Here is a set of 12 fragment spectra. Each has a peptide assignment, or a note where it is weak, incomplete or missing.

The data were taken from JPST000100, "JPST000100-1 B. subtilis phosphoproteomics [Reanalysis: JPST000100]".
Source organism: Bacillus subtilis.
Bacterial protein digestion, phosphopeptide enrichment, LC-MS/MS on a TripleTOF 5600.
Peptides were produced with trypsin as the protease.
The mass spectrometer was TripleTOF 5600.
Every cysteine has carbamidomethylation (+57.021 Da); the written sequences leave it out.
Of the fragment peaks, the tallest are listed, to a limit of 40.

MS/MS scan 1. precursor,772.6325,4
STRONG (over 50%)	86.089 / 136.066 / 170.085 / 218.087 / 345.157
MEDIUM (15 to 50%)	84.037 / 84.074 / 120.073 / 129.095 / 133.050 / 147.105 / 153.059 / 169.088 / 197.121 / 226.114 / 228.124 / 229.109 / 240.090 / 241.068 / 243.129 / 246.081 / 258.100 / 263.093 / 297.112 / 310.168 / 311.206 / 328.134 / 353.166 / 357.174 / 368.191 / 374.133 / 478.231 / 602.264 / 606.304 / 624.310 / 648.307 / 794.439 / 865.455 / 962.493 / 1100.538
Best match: NMVQELKQEFDYVIIDCPAGIEQGYK
Probability: 60%
Fragment ions:
b(3)-NH3 328.134
b(3) 345.157
y(4)-NH3 478.231
b(5) 602.264
y(5) 624.310
y(8) 865.455
y(9) 962.493
b(9) 1100.538

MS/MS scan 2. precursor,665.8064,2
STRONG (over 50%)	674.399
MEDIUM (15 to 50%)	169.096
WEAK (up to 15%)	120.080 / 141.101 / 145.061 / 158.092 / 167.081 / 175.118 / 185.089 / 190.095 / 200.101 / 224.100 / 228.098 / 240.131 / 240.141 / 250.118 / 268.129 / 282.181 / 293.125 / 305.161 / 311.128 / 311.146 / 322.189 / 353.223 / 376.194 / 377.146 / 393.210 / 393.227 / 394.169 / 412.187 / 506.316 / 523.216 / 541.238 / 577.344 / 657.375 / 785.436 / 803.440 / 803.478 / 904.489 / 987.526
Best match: SGTT(ph)TEPAIAFR
Probability: 55%
Next best: SGT(ph)TTEPAIAFR (40%)
From protein: Glucose-6-phosphate isomerase (pgi, P80860)
Protein's organism: Bacillus subtilis
Fragment ions (first sequence):
Imm-F 120.080
internal-PA-CO 141.101
b(2) 145.061
y(1)-NH3 158.092
internal-PA 169.096
y(1) 175.118
b(3)-H2O 228.098
internal-PAI 282.181
y(2)-NH3 305.161
y(2) 322.189
y(3)-NH3 376.194
y(3) 393.227
y(4) 506.316
y(5) 577.344
y(6)-NH3 657.375
y(6) 674.399
y(7)-H2O 785.436
y(7) 803.440
y(8) 904.489
y(9)-H3PO4 987.526

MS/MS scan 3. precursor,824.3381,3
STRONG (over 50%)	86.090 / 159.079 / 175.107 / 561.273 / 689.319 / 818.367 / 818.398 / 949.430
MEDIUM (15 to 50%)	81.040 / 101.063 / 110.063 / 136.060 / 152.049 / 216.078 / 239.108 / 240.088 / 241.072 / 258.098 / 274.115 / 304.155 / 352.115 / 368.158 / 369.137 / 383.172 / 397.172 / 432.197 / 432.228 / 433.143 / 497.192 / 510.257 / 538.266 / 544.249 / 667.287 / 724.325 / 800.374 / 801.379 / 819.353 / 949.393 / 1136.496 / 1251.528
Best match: IGETHEGAS(ph)QMDWMEQEQER
Probability: 90%
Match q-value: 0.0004
From protein: Elongation factor G (fusA, P80868)
Protein's organism: Bacillus subtilis
Fragment ions:
internal-ETH 368.158
y(3) 432.228
b(5) 538.266
y(4) 561.273
y(5) 689.319
b(7) 724.325
y(6) 818.367
y(7) 949.393

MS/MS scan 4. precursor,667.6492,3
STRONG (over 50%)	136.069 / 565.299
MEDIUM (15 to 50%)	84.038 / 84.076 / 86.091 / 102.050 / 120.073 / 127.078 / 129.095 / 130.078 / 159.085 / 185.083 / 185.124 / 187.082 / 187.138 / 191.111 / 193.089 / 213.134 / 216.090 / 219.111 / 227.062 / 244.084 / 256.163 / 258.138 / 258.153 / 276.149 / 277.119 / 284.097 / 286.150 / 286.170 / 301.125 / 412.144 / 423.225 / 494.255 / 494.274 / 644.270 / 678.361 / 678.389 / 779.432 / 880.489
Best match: VWNEDQGYETTLAAFEK
Probability: 99%
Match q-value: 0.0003
From protein: Glyoxal reductase (yvgN, O32210)
Protein's organism: Bacillus subtilis
Fragment ions:
b(2) 286.150
y(3) 423.225
y(4) 494.255
y(5) 565.299
b(5) 644.270
y(6) 678.389
y(7) 779.432
y(8) 880.489

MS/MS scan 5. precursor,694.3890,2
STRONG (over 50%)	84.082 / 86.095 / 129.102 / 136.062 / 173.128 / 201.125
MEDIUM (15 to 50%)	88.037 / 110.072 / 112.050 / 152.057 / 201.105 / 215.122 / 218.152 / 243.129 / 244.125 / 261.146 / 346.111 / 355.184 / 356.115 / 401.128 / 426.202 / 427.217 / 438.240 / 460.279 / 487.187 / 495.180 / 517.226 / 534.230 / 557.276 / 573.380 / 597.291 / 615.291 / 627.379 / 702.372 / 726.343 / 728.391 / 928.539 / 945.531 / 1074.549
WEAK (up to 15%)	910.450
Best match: SLLEEDKIELAK
Probability: 90%
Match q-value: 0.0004
From protein: Phosphoglycerate kinase (pgk, P40924)
Protein's organism: Bacillus subtilis
Fragment ions:
Imm-K-NH3 84.082
Imm-L/I 86.095
y(1)-H2O 129.102
a(2) 173.128
b(2) 201.125
y(2) 218.152
y(4) 460.279
y(8) 945.531

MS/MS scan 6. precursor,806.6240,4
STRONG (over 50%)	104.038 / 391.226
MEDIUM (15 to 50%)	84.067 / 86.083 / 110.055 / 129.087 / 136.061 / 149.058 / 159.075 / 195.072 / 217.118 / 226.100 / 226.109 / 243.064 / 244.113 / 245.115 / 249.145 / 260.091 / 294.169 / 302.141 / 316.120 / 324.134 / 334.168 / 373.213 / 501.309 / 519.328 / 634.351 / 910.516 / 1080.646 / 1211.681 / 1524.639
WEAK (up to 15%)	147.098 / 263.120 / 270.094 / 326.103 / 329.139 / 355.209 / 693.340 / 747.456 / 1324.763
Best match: MQEASNGKDT(ph)MTGHWEIM(ox)GLYIDKPFK
Probability: 20%
Next best: MQEAS(ph)NGKDTM(ox)TGHWEIMGLYIDKPFK (15%); M(ox)QEASNGKDT(ph)MTGHWEIMGLYIDKPFK (10%); MQEASNGKDT(ph)M(ox)TGHWEIMGLYIDKPFK (5%)
Fragment ions (first sequence):
y(3) 391.226
y(4) 519.328
y(5) 634.351
y(7) 910.516

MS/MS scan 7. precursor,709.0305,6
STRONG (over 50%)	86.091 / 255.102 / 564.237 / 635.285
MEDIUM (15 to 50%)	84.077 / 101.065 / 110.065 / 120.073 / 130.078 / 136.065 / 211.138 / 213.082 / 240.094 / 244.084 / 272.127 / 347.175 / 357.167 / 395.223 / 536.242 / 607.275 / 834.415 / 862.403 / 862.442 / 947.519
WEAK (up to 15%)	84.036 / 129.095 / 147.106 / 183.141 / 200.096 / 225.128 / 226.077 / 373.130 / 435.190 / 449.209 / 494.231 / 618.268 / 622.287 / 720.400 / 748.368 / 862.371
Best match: DRYEAIGGISPLAQITEQQAHNLEQHLNEIQDEITFK
Probability: 60%
Fragment ions:
y(3) 395.223
b(3) 435.190
internal-RYE 449.209
internal-HNLE 494.231
a(4) 536.242
b(4) 564.237
b(5) 635.285
b(6) 748.368
b(8) 862.403
y(7)-H2O 862.442

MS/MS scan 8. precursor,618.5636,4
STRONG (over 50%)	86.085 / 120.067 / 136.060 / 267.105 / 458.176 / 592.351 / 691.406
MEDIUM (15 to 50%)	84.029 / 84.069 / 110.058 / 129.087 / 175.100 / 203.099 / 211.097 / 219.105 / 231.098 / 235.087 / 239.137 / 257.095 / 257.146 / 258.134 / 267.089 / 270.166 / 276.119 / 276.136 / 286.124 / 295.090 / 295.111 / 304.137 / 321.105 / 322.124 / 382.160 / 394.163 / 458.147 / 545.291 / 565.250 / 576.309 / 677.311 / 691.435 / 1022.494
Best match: M(ox)FYAVQQSEHTETLVVGLFQK
Probability: 60%
Fragment ions:
b(2) 295.111
b(3) 458.176
y(5) 592.351
y(6) 691.406

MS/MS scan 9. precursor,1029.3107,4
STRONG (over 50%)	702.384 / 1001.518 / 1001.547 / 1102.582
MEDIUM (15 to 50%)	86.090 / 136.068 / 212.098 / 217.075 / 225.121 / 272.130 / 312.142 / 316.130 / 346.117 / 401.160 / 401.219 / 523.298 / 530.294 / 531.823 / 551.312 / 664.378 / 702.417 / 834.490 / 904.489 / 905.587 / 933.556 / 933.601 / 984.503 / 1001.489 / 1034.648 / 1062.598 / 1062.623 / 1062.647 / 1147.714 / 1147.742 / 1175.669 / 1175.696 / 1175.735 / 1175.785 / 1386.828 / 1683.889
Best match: RVTGHLLGVEIPNPSMISEEVIIVAEDLTPSDTAQLNR
Probability: 60%
Fragment ions:
y(2)-NH3 272.130
internal-PSM 316.130
b(10)-NH3++ 523.298
y(4) 530.294
b(5) 551.312
b(6) 664.378
y(6) 702.384
b(8) 834.490
b(9) 933.556
y(9) 1001.489
b(10) 1062.598
b(11) 1175.696
b(16)-H2O 1683.889

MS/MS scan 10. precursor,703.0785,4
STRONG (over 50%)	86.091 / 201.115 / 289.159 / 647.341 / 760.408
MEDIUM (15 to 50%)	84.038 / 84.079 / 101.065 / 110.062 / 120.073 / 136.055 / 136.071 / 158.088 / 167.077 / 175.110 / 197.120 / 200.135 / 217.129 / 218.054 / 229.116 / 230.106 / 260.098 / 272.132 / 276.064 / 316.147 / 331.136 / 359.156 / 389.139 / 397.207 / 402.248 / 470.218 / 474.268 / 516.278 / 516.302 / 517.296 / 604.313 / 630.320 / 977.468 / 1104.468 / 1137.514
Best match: VECVEETGAEVLIGADCGCLMNIGGR
Probability: 90%
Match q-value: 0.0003
From protein: Lactate utilization protein A (lutA, O07020)
Protein's organism: Bacillus subtilis
Fragment ions:
b(2) 229.116
y(3)-NH3 272.132
y(3) 289.159
internal-ETGA 359.156
y(4) 402.248
y(6) 647.341
y(7) 760.408
y(9) 977.468
b(10) 1104.468
y(10) 1137.514

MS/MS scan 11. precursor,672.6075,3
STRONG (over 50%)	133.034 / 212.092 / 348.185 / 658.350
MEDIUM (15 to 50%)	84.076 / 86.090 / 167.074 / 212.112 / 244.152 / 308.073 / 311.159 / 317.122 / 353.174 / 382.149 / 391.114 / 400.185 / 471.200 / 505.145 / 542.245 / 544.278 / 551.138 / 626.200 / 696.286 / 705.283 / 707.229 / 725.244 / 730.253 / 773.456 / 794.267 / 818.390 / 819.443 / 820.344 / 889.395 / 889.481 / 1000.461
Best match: CM(ox)TCGVCLEACPNVNSK
Probability: 90%
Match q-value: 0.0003
From protein: Succinate dehydrogenase iron-sulfur subunit (sdhB, P08066)
Protein's organism: Bacillus subtilis
Fragment ions:
b(2) 308.073
y(3) 348.185
b(3)-H2O 391.114
internal-CPNV 471.200
y(5)-NH3 544.278
b(4)-H2O 551.138
y(6) 658.350
b(6)-H2O 707.229
b(6) 725.244
y(7) 818.390
y(9)-H2O 1000.461

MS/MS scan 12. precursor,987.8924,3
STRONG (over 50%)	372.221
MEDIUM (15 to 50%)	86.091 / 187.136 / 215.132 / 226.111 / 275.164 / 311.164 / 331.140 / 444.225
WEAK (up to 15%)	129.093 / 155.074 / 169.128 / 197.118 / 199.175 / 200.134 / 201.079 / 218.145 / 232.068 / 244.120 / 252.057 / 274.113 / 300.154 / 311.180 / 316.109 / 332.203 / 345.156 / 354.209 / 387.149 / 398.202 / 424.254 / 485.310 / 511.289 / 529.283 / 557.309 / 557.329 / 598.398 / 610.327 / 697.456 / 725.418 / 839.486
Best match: TLISNPVNIADAVAEADLLICAVLIPGAK
Probability: 60%
Fragment ions:
internal-IAD 300.154
internal-CAV 331.140
internal-ICA 345.156
y(4) 372.221
internal-AEAD 387.149
internal-SNPV 398.202
internal-PVNI 424.254
internal-ICAV 444.225
y(5) 485.310
b(5)-H2O 511.289
y(6) 598.398
y(7) 697.456
b(7) 725.418